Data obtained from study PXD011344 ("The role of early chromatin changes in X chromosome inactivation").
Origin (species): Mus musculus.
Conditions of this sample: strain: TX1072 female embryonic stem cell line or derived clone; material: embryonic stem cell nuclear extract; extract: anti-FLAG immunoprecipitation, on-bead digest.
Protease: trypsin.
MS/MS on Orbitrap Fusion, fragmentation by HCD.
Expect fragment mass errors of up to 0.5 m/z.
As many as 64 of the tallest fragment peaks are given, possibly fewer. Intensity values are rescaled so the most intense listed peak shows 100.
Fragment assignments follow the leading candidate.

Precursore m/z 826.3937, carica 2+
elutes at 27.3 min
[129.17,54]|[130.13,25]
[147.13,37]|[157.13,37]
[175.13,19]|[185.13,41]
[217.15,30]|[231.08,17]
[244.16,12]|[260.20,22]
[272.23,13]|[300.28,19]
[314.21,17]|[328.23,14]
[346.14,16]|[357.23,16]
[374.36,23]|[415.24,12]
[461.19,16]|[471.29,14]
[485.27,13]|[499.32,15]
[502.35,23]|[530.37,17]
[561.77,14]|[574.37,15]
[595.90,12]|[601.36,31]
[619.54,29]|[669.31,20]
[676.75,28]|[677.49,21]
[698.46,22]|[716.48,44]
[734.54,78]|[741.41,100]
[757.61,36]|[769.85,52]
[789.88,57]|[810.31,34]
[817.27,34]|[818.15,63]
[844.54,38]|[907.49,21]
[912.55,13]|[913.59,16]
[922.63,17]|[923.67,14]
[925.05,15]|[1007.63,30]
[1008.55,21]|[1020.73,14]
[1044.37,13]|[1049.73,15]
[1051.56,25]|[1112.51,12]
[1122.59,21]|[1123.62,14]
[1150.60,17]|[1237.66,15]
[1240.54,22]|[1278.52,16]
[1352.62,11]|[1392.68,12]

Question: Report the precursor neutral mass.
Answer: It comes to 1650.773 Da, via (m/z − 1.00728) × 2.

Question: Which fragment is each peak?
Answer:
y(1) +K 147.13
y(2) +L 260.20
y(3) +N 374.36
y(4) +Q 502.35
y(5) +V 601.36
y(6) +D 716.48
y(7) +K 844.54
y(8) +Y 1007.63
y(9) +D 1122.59
y(9)++ 561.77
y(10) +D 1237.66
y(10)++ 619.54
y(11) +D 1352.62
y(12)++ +D 734.54
y(13)++ +A 769.85
b(2) +LA 185.13
b(3) +D 300.28
b(4) +D 415.24
b(5) +D 530.37
b(9) 1051.56
b(10) +V 1150.60
b(11) +Q 1278.52
b(12) +N 1392.68
y(1)-H2O 129.17
y(3)-NH3 357.23
y(4)-NH3 485.27
y(6)-H2O 698.46
a(2) 157.13
a(3) 272.23
precursor-H2O++ 817.27
y(8) isotope 1008.55
y(9) isotope 1123.62

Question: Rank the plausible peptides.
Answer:
1) LADDDDYKDVQNLK (secure)

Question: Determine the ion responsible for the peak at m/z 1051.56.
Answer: That peak, m/z 1051.56, is b(9): the first 9 residues (LADDDDYKD), charge 1+.

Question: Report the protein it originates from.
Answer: Spectrin alpha chain, erythrocytic 1 (Spta1, P08032), residues 602 to 615.